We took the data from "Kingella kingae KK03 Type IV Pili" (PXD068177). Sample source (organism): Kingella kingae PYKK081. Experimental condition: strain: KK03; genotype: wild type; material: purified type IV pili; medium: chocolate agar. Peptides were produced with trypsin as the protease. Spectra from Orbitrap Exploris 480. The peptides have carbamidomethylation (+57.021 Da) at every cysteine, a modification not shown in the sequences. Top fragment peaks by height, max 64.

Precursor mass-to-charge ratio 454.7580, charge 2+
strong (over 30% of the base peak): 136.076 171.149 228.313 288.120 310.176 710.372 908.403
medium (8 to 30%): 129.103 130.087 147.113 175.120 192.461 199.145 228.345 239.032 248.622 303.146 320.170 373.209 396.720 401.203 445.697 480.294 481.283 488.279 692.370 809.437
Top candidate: VVTEGLYK
Estimated probability: 95%
Could also be: none found
Formula: C42H69N9O13
Explained intensity: 60%
Bond coverage: 4 of 7
Source protein: Large ribosomal subunit protein uL2 (rplB, A0AAX2J225)
Protein positions: 19-26
Observed mass: 907.501 Da
Fragment annotation: 147.11 (y1) | 310.18 (y2) | 710.37 (y6) | 809.44 (y7) | 199.15 (b2) | 129.10 (y1-H2O) | 130.09 (y1-NH3) | 692.37 (y6-H2O) | 171.15 (a2) | 288.12 (int TEG) | 401.20 (int TEGL) | 136.08 (immonium Y)